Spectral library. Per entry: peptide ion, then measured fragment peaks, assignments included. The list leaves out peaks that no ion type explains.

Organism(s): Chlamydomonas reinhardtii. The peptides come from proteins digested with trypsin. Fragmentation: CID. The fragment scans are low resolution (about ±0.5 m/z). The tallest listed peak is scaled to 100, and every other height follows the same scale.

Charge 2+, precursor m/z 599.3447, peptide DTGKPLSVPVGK
186.16	5	y2-H2O
400.34	20	y4
491.47	7	y10²⁺
542.09	41	y11²⁺
586.51	9	y6
590.12	54	p-H2O²⁺
796.52	100	y8
797.48	35	y8 isotope
994.52	5	b10
Assignment confidence: very strong, 99%

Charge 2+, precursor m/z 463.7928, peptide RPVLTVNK
226.09	25	a2
244.13	22	y2-NH3
261.15	40	y2
353.23	13	b3
438.28	16	a4
454.60	65	p-H2O²⁺
567.28	24	b5
568.35	11	b5 isotope
574.33	13	y5
638.40	17	a6
666.43	100	b6
667.41	35	b6 isotope
770.43	17	y7
780.46	66	b7
Assignment confidence: very strong, 98%